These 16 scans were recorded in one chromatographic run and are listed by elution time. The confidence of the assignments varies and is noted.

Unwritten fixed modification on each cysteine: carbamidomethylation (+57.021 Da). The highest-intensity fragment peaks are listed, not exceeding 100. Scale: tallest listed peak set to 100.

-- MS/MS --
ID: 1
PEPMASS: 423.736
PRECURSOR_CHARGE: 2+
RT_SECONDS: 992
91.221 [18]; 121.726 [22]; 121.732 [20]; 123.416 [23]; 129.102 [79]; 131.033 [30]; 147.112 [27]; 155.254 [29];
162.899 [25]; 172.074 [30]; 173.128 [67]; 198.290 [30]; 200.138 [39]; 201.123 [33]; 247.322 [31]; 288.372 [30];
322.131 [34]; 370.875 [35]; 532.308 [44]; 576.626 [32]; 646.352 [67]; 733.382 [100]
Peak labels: 147.11 [y1], 532.31 [y5], 646.35 [y6], 733.38 [y7], 201.12 [b2], 129.10 [y1-H2O], 173.13 [a2], 200.14 [AK internal]
Proposed sequence: LSNADAKK - fairly confident
Elemental formula: C35H63N11O13 | Calculated monoisotopic mass: 845.4607 Da | Backbone bonds with an ion: 4 of 7

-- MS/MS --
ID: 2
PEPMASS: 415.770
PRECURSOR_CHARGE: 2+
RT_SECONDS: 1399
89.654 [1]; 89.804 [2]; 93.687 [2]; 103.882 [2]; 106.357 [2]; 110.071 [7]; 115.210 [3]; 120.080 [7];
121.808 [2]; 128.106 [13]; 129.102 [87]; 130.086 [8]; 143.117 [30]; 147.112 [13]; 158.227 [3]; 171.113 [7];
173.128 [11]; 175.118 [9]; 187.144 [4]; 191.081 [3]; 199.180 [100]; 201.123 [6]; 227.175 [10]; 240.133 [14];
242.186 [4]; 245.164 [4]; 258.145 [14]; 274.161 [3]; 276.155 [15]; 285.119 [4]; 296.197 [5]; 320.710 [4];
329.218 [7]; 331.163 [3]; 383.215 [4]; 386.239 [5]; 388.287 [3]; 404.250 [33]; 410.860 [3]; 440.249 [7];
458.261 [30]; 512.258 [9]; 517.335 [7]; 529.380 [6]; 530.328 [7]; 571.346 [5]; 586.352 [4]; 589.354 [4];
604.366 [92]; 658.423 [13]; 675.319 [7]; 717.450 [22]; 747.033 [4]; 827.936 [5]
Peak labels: 147.11 [y1], 276.16 [y2], 404.25 [y3], 517.34 [y4], 604.37 [y5], 717.45 [y6], 227.18 [b2], 129.10 [y1-H2O], 130.09 [y1-NH3], 258.15 [y2-H2O], 386.24 [y3-H2O], 586.35 [y5-H2O], 296.20 [b3-H2O], 199.18 [a2], 173.13 [IS-CO internal], 201.12 [IS internal], 242.19 [IK internal], 329.22 [SIK internal], 458.26 [SIKE internal]
Proposed sequence: LISIKEK - confident
Elemental formula: C38H71N9O11 | Calculated monoisotopic mass: 829.5273 Da | Backbone bonds with an ion: 6 of 6

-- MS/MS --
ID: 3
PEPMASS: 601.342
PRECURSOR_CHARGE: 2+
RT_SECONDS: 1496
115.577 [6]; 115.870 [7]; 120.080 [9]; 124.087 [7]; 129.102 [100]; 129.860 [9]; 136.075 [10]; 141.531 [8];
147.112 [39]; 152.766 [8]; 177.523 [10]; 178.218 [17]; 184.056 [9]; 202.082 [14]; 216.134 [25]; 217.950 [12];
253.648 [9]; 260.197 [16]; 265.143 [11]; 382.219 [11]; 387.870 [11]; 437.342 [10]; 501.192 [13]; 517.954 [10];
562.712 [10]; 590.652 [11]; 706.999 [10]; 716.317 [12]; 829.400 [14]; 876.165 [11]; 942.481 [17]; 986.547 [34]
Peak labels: 147.11 [y1], 260.20 [y2], 986.55 [y8], 216.13 [b2], 716.32 [b6], 829.40 [b7], 942.48 [b8], 129.10 [y1-H2O], 501.19 [DQQE internal]
Proposed sequence: SKDQQEIILK - fairly confident
Elemental formula: C52H92N14O18 | Calculated monoisotopic mass: 1200.6714 Da | Backbone bonds with an ion: 5 of 9

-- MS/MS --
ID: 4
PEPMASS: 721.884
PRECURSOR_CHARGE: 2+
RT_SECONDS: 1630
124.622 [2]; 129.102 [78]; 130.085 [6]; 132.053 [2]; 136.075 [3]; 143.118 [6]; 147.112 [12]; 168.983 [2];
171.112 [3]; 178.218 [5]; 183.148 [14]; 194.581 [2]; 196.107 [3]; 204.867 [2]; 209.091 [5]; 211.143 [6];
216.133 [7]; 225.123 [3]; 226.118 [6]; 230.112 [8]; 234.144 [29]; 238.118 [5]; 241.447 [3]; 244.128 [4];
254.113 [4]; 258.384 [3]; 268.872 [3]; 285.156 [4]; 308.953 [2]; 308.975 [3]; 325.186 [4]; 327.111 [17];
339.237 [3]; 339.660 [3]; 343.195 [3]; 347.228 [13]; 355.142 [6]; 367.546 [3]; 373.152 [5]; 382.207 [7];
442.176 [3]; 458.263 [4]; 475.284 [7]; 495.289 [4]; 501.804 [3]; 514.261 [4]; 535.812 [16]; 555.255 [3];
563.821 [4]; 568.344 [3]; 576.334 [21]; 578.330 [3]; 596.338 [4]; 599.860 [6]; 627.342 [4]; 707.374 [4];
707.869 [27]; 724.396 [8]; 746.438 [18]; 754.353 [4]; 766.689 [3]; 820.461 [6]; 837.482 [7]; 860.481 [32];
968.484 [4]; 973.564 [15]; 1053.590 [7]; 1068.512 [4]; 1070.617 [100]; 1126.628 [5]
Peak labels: none
Proposed sequence: unknown

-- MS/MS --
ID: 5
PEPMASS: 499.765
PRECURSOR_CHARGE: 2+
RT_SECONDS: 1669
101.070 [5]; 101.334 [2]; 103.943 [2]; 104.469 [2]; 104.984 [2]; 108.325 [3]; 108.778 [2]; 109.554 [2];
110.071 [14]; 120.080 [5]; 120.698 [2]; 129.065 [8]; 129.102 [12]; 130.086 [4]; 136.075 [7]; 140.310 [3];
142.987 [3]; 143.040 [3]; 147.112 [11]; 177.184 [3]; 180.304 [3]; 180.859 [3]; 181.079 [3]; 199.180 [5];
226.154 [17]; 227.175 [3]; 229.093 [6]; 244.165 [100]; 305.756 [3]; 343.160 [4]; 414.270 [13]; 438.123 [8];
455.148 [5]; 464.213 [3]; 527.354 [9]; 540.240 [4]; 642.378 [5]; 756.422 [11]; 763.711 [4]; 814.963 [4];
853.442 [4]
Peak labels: none
Proposed sequence: unknown

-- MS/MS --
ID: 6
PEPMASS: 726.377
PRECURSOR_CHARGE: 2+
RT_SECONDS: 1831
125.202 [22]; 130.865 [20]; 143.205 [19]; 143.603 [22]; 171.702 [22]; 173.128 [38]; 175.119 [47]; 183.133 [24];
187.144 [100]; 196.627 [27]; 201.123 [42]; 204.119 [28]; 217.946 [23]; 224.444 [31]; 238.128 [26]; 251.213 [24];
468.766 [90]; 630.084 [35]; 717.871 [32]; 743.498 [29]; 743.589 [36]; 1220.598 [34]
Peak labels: none
Proposed sequence: none found

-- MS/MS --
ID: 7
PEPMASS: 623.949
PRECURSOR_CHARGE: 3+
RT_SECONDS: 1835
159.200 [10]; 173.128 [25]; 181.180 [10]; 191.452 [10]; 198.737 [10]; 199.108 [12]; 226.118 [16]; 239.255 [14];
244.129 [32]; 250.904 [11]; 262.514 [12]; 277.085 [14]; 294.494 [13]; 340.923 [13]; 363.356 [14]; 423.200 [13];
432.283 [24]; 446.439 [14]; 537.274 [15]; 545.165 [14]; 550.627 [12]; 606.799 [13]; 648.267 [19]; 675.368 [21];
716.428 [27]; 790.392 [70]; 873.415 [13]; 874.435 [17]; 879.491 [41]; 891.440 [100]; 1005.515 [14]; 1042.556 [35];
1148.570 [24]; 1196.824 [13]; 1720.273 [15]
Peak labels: 716.43 [y6], 879.49 [y7], 1042.56 [y8], 277.09 [b2]
Proposed sequence: M[+15.9949]EM[+15.9949]EQFYYDNKIVK - fairly confident
Elemental formula: C83H124N18O27S2 | Calculated monoisotopic mass: 1868.8325 Da | Backbone bonds with an ion: 4 of 13

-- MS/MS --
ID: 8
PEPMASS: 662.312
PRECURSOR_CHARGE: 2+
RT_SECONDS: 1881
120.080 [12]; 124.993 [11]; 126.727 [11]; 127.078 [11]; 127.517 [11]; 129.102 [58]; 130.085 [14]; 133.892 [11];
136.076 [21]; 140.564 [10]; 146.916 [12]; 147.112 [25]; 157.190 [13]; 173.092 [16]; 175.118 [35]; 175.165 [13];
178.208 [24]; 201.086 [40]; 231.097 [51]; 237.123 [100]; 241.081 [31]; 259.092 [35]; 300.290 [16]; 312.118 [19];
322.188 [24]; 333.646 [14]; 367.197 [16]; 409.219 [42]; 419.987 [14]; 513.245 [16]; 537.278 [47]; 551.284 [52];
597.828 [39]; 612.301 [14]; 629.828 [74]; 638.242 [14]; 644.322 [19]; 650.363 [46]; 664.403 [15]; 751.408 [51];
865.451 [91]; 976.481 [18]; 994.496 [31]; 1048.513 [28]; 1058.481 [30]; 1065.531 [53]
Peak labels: none
Proposed sequence: unassigned

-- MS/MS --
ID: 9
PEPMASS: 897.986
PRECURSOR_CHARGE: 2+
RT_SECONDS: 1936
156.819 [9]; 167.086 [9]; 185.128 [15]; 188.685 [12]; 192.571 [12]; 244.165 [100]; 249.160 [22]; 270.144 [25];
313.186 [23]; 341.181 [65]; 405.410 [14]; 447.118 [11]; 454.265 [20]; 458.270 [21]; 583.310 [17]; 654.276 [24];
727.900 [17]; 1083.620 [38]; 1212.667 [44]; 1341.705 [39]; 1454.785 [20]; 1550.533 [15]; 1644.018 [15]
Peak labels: none
Proposed sequence: unknown

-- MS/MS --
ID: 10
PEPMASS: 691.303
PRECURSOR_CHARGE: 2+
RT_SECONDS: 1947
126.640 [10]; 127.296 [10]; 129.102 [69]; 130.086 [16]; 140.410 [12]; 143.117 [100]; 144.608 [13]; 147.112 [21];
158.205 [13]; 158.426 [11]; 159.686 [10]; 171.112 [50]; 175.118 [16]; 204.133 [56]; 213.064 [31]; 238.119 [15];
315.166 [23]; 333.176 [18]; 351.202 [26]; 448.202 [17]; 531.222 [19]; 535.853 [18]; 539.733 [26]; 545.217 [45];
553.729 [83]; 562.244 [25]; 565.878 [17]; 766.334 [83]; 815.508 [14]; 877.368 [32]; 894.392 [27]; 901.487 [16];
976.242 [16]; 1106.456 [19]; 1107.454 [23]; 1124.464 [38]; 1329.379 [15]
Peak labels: none
Proposed sequence: not identified

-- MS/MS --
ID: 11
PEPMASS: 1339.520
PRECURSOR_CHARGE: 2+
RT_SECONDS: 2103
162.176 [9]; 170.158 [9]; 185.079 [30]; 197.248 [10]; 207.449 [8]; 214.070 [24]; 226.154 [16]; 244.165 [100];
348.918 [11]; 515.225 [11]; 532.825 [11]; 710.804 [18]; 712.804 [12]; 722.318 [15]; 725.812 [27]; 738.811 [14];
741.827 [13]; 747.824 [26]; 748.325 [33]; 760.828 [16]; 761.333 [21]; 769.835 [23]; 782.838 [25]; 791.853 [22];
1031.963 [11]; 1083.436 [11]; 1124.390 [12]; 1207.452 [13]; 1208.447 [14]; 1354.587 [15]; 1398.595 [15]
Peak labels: none
Proposed sequence: no reliable match

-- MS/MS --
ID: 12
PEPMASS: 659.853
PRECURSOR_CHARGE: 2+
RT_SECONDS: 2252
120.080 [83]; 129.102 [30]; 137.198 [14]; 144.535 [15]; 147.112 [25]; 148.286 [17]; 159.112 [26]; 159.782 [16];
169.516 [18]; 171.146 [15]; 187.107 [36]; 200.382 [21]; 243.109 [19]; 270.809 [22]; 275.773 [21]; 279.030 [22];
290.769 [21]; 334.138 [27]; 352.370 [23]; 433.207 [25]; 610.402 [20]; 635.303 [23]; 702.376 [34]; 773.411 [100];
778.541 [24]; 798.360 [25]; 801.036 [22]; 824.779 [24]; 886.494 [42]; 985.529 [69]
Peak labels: none
Proposed sequence: no peptide assigned

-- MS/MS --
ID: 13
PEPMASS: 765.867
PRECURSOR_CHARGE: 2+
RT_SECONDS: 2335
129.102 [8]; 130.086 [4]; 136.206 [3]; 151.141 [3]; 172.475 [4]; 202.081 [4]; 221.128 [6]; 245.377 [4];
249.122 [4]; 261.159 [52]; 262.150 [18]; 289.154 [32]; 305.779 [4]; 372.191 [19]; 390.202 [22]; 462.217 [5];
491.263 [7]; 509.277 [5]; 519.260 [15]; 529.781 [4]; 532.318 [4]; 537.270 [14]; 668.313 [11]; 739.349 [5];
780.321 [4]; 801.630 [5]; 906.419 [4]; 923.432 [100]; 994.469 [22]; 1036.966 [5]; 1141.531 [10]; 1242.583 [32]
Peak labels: none
Proposed sequence: unknown

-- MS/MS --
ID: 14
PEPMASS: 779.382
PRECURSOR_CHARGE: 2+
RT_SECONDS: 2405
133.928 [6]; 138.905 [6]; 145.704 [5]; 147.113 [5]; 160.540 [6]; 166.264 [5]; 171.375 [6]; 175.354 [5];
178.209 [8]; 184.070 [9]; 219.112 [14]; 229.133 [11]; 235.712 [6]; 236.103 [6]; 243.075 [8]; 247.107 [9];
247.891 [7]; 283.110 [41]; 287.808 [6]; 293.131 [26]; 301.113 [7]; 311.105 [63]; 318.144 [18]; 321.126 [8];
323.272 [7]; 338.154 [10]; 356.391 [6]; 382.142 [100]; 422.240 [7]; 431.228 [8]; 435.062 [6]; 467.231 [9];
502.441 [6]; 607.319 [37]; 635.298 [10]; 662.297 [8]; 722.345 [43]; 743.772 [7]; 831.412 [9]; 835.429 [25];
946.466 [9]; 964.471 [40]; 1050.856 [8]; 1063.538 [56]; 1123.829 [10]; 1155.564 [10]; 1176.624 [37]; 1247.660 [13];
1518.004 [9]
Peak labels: none
Proposed sequence: no peptide assigned

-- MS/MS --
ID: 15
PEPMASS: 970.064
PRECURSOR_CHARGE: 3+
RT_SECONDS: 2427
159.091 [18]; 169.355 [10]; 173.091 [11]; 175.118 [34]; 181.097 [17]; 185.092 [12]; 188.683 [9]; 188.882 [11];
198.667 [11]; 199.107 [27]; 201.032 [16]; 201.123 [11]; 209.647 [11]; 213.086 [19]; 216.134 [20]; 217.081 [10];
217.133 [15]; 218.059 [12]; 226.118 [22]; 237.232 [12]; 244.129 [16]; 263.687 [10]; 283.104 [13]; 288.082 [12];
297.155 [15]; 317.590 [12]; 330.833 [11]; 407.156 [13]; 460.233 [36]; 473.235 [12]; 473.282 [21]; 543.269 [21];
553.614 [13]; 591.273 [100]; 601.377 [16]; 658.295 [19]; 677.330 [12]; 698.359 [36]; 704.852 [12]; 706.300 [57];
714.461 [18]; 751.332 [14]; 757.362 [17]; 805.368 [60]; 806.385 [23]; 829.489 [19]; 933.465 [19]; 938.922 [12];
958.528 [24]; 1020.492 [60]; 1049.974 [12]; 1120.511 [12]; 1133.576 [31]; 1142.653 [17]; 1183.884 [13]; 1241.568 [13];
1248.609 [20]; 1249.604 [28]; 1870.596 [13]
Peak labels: none
Proposed sequence: unidentified

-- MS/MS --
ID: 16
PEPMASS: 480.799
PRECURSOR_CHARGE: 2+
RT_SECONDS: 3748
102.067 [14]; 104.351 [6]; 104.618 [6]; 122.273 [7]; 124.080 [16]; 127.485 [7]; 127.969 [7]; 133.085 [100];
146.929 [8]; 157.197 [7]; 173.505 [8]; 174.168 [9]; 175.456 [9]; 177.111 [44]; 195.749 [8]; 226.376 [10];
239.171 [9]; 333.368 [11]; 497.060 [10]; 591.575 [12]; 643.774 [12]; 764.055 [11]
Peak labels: none
Proposed sequence: unassigned

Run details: Species of origin: Flavobacterium johnsoniae UW101. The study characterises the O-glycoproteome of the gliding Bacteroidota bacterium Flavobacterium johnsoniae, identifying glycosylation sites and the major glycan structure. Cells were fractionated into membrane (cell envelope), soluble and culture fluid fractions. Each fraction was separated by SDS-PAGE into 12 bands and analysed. Sample conditions: strain: UW101; extract: SDS-PAGE gel bands, trypsin digest. Protease used: trypsin. What were the spectra measured on? Orbitrap Fusion Lumos.